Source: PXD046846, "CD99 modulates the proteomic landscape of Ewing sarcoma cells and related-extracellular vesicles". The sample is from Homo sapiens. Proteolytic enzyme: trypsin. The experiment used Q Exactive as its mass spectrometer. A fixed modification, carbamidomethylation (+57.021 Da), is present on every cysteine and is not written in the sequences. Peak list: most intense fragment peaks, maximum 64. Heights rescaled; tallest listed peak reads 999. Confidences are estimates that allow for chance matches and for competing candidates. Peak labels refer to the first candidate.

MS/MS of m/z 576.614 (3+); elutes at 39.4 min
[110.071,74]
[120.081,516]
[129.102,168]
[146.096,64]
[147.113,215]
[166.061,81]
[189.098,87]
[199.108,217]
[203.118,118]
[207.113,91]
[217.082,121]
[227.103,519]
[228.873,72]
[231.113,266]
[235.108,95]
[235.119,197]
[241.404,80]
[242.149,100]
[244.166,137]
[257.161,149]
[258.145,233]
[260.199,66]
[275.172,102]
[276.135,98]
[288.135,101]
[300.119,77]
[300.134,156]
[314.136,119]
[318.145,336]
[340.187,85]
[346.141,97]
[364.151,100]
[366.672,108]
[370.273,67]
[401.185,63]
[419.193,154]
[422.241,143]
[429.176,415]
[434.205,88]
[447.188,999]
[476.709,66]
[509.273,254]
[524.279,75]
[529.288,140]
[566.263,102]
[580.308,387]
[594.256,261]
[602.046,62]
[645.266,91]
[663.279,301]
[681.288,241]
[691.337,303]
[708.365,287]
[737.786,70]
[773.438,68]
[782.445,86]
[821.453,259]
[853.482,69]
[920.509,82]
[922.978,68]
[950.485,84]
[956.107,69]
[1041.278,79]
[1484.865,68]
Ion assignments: 447.188 b4 | 227.103 int. PE | 120.081 imm. F | 429.176 b4-H2O | 580.308 y5 | 318.145 b3 | 691.337 y6-NH3 | 663.279 b6-H2O | 708.365 y6 | 231.113 b2 | 594.256 b5 | 821.453 y7 | 509.273 y4 | 681.288 b6 | 258.145 y2-NH3 | 199.108 int. PE-CO | 147.113 y1 | 129.102 y1-H2O | 300.134 b3-H2O | 419.193 a4 | 257.161 y2-H2O | 422.241 y3 | 217.082 int. SE | 314.136 int. SPE | 203.118 a2 | 275.172 y2 | 566.263 a5 | 364.151 int. SEF | 242.149 int. LQ | 276.135 int. FQ | 346.141 int. SEF-H2O | 235.108 int. FS | 207.113 int. FS-CO | 434.205 int. QASF | 340.187 int. PEL | 524.279 y9(2+) | 146.096 a1
Best match: [Delta:H(2)C(2)]-FGSEFSPELQASFQK, probability 90%
Mods: an acetaldehyde adduct on the N-terminus
Calculated monoisotopic mass: 1726.8203 Da
Intensity explained: 78%
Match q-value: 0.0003
Protein's organism: Bos taurus
Observed mass: 1726.820 Da
Residues the ladder does not order: F1-G2, P7-E8